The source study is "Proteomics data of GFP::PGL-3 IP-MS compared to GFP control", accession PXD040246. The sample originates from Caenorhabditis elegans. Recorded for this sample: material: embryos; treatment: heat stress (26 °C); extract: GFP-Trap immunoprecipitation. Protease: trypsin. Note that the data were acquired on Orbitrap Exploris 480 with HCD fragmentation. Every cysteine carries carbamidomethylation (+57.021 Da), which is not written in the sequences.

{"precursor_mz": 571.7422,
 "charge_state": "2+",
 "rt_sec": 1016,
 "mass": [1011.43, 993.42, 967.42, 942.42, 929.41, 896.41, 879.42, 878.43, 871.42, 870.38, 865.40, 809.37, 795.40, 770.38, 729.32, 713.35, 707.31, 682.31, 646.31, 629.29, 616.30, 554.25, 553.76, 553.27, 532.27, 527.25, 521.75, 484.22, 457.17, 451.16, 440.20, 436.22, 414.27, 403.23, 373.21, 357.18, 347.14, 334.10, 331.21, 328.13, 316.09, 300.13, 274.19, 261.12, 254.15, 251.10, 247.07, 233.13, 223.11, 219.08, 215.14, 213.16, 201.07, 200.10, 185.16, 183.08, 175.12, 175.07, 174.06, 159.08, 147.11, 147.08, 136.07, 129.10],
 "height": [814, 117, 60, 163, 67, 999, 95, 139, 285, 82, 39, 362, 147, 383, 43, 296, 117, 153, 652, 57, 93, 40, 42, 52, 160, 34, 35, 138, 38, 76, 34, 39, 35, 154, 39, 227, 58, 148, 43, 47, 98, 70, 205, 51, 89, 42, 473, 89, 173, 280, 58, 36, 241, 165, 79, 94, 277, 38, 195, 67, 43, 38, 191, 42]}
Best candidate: MDSYNEEVR
P(correct): 99%
Molecular formula: C46H71N13O19S
Theoretical neutral mass: 1141.4710 Da
Mass error: -1.0 ppm
Matched intensity: 53%
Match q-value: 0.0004
Organism: Caenorhabditis elegans
Measured neutral mass: 1141.470 Da
Peak annotations:
- 896.41: y7
- 1011.43: y8
- 646.31: y5
- 247.07: b2
- 809.37: y6
- 219.08: a2
- 175.12: y1
- 274.19: y2
- 136.07: immonium Y
- 223.11: int(SY-CO)
- 532.27: y4
- 403.23: y3
- 334.10: b3
- 993.42: y8-H2O
- 316.09: b3-H2O
- 629.29: y5-NH3
- 251.10: int(SY)